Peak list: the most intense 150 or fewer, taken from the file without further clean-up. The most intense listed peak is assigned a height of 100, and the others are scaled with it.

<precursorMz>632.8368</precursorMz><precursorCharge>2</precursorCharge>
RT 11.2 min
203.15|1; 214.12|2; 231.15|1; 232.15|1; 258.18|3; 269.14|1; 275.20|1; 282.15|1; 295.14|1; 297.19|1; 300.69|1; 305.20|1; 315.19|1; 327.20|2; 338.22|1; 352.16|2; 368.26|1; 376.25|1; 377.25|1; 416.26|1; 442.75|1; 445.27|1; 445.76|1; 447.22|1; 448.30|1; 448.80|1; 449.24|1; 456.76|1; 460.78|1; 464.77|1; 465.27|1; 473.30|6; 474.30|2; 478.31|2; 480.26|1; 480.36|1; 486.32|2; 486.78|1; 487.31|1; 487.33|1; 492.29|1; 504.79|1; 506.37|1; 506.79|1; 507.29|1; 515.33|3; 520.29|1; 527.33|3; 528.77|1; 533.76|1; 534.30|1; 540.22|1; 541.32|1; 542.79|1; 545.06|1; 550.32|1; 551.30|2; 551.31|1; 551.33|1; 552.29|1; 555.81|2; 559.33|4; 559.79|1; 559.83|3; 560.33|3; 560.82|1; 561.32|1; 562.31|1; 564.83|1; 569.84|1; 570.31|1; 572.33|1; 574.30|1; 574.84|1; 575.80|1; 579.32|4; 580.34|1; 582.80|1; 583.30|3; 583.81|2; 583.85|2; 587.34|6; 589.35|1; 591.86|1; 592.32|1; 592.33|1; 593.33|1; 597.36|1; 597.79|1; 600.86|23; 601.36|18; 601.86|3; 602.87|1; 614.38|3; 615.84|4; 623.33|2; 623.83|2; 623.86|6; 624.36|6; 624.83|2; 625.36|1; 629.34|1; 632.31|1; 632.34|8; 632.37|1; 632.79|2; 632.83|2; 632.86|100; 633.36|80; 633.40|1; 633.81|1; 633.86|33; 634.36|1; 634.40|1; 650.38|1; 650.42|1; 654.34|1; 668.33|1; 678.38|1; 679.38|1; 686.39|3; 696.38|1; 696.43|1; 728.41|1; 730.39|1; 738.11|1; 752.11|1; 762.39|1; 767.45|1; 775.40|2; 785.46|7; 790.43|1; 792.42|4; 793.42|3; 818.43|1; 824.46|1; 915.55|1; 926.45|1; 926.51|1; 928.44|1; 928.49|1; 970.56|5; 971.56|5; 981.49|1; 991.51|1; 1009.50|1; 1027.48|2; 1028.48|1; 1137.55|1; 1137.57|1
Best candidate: FM[Oxidation]GKVVNPTQK
Probability: 99%
Modified residues: oxidation on M2
Theoretical neutral mass: 1263.6645 Da
Error: -4.3 ppm
Explained intensity: 13%
Backbone bonds with an ion: 9 of 10
Protein: Alpha-1-antitrypsin (SERPINA1, P01009)
Protein positions: 408-418
Species: Homo sapiens
Precursor neutral mass: 1263.659 Da
Order taken from the database: Q10-K11
Identified fragments:
258.18	y(2)-NH3
275.20	y(2)
295.14	b(2)
352.16	b(3)
376.25	y(3)
473.30	y(4)
474.30	y(4) isotope
480.26	b(4)
559.33	y(10) 2+
562.31	b(5)-NH3
570.31	y(5)-NH3
579.32	b(5)
580.34	b(5) isotope
587.34	y(5)
623.86	precursor-H2O 2+
678.38	b(6)
686.39	y(6)
767.45	y(7)-H2O
775.40	b(7)-NH3
785.46	y(7)
792.42	b(7)
793.42	b(7) isotope
970.56	y(9)

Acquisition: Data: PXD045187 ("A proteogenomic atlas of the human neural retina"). The material is from Homo sapiens. The sample: material: neural retina; clinical group: healthy (no visual impairment). Protease: chymotrypsin. The data come from timsTOF Pro 2. Low-resolution MS/MS; allow 0.5 m/z on fragment masses.